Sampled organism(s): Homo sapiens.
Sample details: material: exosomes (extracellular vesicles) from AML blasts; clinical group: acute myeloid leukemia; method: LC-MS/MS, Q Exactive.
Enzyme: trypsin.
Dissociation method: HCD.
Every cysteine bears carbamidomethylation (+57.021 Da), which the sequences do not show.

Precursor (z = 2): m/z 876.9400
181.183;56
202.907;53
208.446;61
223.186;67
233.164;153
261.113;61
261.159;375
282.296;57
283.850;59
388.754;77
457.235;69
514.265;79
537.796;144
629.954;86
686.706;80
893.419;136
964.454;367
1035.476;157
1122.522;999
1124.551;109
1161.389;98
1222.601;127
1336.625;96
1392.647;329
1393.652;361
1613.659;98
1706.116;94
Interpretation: IFVGN[+0.9840]VSAACTSQELR
Chance of being right: 75%
Also possible: IFVGNVSAACTSQELR isolated at M+1 (15%)
Either deamidation, or the instrument picked a heavier isotope.
Protein's organism: Homo sapiens | Measured neutral mass: 1751.865 Da
Peak labels for the leading candidate: 233.16 a2, 261.16 b2, 514.27 b5-H2O, 893.42 y7, 964.45 y8, 1035.48 y9, 1122.52 y10, 1336.63 b13, 1393.65 y13